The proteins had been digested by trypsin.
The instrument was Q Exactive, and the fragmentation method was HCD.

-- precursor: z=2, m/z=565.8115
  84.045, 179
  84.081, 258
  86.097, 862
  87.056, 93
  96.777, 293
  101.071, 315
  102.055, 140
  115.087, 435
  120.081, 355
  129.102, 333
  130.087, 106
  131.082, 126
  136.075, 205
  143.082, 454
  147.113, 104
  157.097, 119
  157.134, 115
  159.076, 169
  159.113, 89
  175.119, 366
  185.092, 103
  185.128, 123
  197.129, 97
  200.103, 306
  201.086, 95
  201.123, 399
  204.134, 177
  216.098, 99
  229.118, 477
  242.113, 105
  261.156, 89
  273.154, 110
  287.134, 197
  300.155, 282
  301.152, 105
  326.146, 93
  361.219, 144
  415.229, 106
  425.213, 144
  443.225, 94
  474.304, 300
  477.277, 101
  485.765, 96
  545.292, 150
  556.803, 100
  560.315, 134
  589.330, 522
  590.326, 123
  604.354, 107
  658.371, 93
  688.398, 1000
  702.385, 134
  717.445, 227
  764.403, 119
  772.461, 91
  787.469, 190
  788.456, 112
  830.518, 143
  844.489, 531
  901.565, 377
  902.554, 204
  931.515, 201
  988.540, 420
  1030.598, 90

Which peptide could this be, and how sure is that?
AAGSGVVDLSVR 99%

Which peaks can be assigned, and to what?
86.097 = imm(L/I); 115.087 = a(2); 129.102 = int(GV-28); 143.082 = b(2); 157.097 = int(GV); 175.119 = y(1); 200.103 = b(3); 201.123 = int(LS); 216.098 = int(AGS); 229.118 = int(DL); 287.134 = b(4); 301.152 = int(GSGV); 326.146 = b(5)-18; 361.219 = y(3); 415.229 = a(6); 425.213 = b(6)-18; 443.225 = b(6); 474.304 = y(4); 485.765 = y(10)-18(2+); 556.803 = prec-18(2+); 589.330 = y(5); 688.398 = y(6); 787.469 = y(7); 844.489 = y(8); 931.515 = y(9); 988.540 = y(10)

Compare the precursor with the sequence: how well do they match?
Since the calculated m/z is 565.8118, the error works out to -0.6 ppm.

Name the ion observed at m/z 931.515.
The m/z 931.515 peak is y(9), meaning the last 9 residues (SGVVDLSVR), charge 1+.

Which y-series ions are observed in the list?
y1, y3, y4, y5, y6, y7, y8, y9 and y10.